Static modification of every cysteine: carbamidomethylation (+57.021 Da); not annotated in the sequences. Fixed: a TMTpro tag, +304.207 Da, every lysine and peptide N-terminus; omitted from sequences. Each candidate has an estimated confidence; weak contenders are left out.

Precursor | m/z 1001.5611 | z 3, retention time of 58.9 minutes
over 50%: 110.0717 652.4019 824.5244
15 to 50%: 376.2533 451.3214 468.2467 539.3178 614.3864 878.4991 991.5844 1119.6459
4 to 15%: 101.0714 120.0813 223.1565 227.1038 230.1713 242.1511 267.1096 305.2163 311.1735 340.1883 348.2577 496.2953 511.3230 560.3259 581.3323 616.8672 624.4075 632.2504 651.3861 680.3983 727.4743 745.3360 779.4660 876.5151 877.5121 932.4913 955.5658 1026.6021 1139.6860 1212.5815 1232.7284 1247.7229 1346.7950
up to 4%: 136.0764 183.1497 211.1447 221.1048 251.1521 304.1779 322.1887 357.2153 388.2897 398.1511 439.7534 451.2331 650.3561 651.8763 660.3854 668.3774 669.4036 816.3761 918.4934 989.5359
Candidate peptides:
#1 AYIPELQISFMEHIAMPIYK (90%)
Formula: C129[13C]14H222N26[15N]4O35S2; Calculated monoisotopic mass: 3001.6306 Da; Explained intensity: 81%; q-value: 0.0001; Precursor neutral mass: 3001.661 Da
Peak labels:
mz,ion
451.3214,y1
614.3864,y2
727.4743,y3
824.5244,y4
955.5658,y5
1026.6021,y6
1139.6860,y7
376.2533,b1
539.3178,b2
652.4019,b3
878.4991,b5
991.5844,b6
1119.6459,b7
1232.7284,b8
932.4913,b13^2
348.2577,a1
511.3230,a2
624.4075,a3
183.1497,int. IP-CO
211.1447,int. IP
223.1565,int. HI-CO
227.1038,int. PE
242.1511,int. LQ
251.1521,int. HI
267.1096,int. EH
322.1887,int. HIA
340.1883,int. IPE
398.1511,int. MEH
451.2331,int. EHIA
468.2467,int. PELQ
581.3323,int. PELQI
101.0714,immonium Q
110.0717,immonium H
120.0813,immonium F
136.0764,immonium Y
305.2163,intact tag

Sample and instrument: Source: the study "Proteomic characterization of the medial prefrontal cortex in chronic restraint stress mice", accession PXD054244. Sample species: Mus musculus. Recorded for this sample: material: medial prefrontal cortex. The sample was digested using trypsin. These spectra were measured on Orbitrap Fusion Lumos.